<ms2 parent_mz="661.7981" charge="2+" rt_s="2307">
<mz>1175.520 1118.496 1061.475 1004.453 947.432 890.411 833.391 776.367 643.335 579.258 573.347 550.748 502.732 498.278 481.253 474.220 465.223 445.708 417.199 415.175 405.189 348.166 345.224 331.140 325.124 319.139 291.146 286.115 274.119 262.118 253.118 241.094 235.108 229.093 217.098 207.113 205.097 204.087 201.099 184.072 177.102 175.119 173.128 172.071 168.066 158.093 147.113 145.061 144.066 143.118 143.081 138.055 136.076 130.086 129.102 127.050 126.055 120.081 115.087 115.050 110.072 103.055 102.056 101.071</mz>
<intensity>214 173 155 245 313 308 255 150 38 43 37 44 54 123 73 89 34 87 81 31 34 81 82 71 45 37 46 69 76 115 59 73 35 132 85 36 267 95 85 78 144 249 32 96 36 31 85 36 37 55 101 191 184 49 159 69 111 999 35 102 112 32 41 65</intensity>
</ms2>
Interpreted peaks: 175.119 y1 +R | 345.224 y3 +GI | 498.278 y4 +H[Oxidation] | 776.367 y6 +DY | 833.391 y7 +G | 417.199 y7++ | 890.411 y8 +G | 445.708 y8++ | 947.432 y9 +G | 474.220 y9++ | 1004.453 y10 +G | 502.732 y10++ | 1061.475 y11 +G | 1118.496 y12 +G | 1175.520 y13 +G | 205.097 b2 +FG | 262.118 b3 +G | 319.139 b4 +G | 158.093 y1-NH3 | 481.253 y4-NH3 | 550.748 y12-H2O++ | 579.258 y13-H2O++ | 415.175 b6-H2O | 177.102 a2 | 291.146 a4 | 115.050 internal GG | 172.071 internal GGG | 229.093 internal GGGG | 110.072 imm. H | 120.081 imm. F | 136.076 imm. Y
Peptide: FGGGGGGGDYH[Oxidation]GIR
Match confidence: 90%
Runners-up: none in contention
Molecular formula: C56H79N19O19 | Theoretical neutral mass: 1321.5800 Da | Mass error: +1.3 ppm | Matched intensity: 70% | Cleavages seen: 11 of 13 | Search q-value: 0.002 | Residues whose order the peaks leave open: D9-Y10, G12-I13

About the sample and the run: Origin (species): Drosophila melanogaster. Digestion protease: trypsin. The peptide ions were fragmented by HCD; the mass spectrometer was Q Exactive.